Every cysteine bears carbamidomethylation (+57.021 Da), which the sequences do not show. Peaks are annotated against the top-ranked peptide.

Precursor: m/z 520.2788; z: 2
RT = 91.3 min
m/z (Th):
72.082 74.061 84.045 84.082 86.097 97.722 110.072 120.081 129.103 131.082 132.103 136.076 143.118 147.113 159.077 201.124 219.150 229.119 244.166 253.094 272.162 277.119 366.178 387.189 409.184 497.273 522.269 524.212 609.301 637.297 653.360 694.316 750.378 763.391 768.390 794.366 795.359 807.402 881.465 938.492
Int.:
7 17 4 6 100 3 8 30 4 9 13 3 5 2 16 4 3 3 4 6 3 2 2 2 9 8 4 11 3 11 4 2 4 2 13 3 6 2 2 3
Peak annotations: 72.082 Imm-V; 74.061 a1; 86.097 Imm-L/I; 110.072 Imm-H; 131.082 a2; 132.103 y1; 159.077 b2; 201.124 internal ID-CO; 229.119 internal ID; 244.166 a3; 253.094 internal HD; 272.162 b3; 366.178 internal HDI; 387.189 b4; 409.184 internal DGVH; 497.273 y4; 653.360 y6; 750.378 y7-H2O; 768.390 y7; 795.359 b8; 881.465 y8; 938.492 y9
Putative IDs:
- TGIDGVHDIL - firm
Formula: C45H74N12O16
Calculated monoisotopic mass: 1038.5346 Da
Precursor mass error: +8.1 ppm
Share of listed intensity explained: 71%
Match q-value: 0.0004
Source protein: Calponin-homology (CH) domain-containing protein (NEMVEDRAFT_v1g203296, A7RWQ9)
Protein positions: 47-56
Organism: Nematostella vectensis
Neutral mass: 1038.543 Da

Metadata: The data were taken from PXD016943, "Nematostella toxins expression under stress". The specimen is from Nematostella vectensis. The sample: material: whole polyps (3 females pooled); strain: North Carolina population; treatment: control (20 °C, normal conditions). The enzyme used for digestion was trypsin. The peptide ions were fragmented by HCD; the mass spectrometer was Q Exactive.